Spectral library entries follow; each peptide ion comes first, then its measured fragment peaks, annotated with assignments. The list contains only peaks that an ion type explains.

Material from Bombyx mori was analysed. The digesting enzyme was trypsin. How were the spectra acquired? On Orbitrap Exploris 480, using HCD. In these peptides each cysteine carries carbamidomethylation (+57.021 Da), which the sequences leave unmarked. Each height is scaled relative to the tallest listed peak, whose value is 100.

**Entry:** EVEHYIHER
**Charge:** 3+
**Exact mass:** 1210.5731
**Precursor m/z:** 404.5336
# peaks
<p m="136.077" h="58"/> [immonium Y]
<p m="158.093" h="14"/> [y1-NH3]
<p m="175.120" h="100"/> [y1]
<p m="201.125" h="29"/> [a2]
<p m="211.109" h="7"/> [b2-H2O]
<p m="221.115" h="17"/> [y3 2+]
<p m="304.163" h="24"/> [y2]
<p m="427.722" h="16"/> [y6 2+]
<p m="441.224" h="37"/> [y3]
<p m="477.211" h="13"/> [b4-H2O]
<p m="483.233" h="12"/> [y7-H2O 2+]
<p m="554.308" h="25"/> [y4]
<p m="717.372" h="39"/> [y5]
//
Confidence: 99%

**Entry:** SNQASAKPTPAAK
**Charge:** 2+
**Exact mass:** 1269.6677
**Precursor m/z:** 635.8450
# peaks
<p m="147.113" h="56"/> [y1]
<p m="200.104" h="15"/> [internal QA]
<p m="202.084" h="34"/> [b2]
<p m="218.151" h="27"/> [y2]
<p m="313.118" h="24"/> [b3-NH3]
<p m="330.144" h="49"/> [b3]
<p m="384.160" h="18"/> [b4-NH3]
<p m="386.241" h="59"/> [y4]
<p m="401.180" h="24"/> [b4]
<p m="471.272" h="14"/> [y10 2+]
<p m="526.796" h="16"/> [y11-NH3 2+]
<p m="566.336" h="19"/> [y6-H2O]
<p m="584.345" h="86"/> [y6]
<p m="712.445" h="28"/> [y7]
<p m="783.485" h="48"/> [y8]
<p m="870.512" h="100"/> [y9]
<p m="941.544" h="66"/> [y10]
<p m="1069.613" h="22"/> [y11]
//
Confidence: 99%

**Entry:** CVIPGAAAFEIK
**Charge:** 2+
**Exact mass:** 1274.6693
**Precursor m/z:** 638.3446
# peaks
<p m="133.044" h="5"/> [a1]
<p m="147.114" h="11"/> [y1]
<p m="155.083" h="3"/> [internal PG]
<p m="226.120" h="6"/> [internal PGA]
<p m="232.113" h="100"/> [a2]
<p m="260.108" h="83"/> [b2]
<p m="260.198" h="6"/> [y2]
<p m="297.158" h="8"/> [internal PGAA]
<p m="330.697" h="3"/> [y6-H2O 2+]
<p m="345.198" h="4"/> [a3]
<p m="368.195" h="11"/> [internal PGAAA]
<p m="373.193" h="10"/> [b3]
<p m="389.241" h="2"/> [y3]
<p m="419.195" h="3"/> [internal AAFE]
<p m="452.255" h="9"/> [y9 2+]
<p m="515.265" h="7"/> [internal PGAAAF]
<p m="536.313" h="7"/> [y4]
<p m="607.351" h="5"/> [y5]
<p m="678.389" h="3"/> [y6]
<p m="749.428" h="3"/> [y7]
<p m="806.448" h="9"/> [y8]
<p m="885.484" h="3"/> [y9-H2O]
<p m="903.500" h="57"/> [y9]
<p m="1016.589" h="8"/> [y10]
//
Confidence: 99%

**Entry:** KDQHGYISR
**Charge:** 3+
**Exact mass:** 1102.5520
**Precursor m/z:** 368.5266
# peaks
<p m="136.077" h="76"/> [immonium Y]
<p m="158.094" h="17"/> [y1-NH3]
<p m="175.120" h="74"/> [y1]
<p m="226.121" h="13"/> [b2-H2O]
<p m="227.105" h="9"/> [b2-NH3]
<p m="244.133" h="10"/> [b2]
<p m="245.125" h="23"/> [y2-NH3]
<p m="246.615" h="26"/> [b4-NH3 2+]
<p m="255.130" h="8"/> [b4 2+]
<p m="262.153" h="53"/> [y2]
<p m="355.164" h="11"/> [b3-NH3]
<p m="366.697" h="26"/> [y6 2+]
<p m="375.237" h="63"/> [y3]
<p m="381.155" h="12"/> [internal DQH]
<p m="422.218" h="20"/> [y7-NH3 2+]
<p m="538.303" h="26"/> [y4]
<p m="595.324" h="100"/> [y5]
<p m="732.388" h="16"/> [y6]
//
Confidence: 99%

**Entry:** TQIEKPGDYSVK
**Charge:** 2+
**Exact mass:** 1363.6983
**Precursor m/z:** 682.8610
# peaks
<p m="147.114" h="53"/> [y1]
<p m="202.120" h="7"/> [a2]
<p m="212.105" h="8"/> [b2-H2O]
<p m="230.115" h="100"/> [b2]
<p m="246.183" h="7"/> [y2]
<p m="270.111" h="5"/> [internal PGD]
<p m="333.216" h="5"/> [y3]
<p m="343.201" h="11"/> [b3]
<p m="496.284" h="11"/> [y4]
<p m="765.382" h="26"/> [y7]
//
Confidence: 99%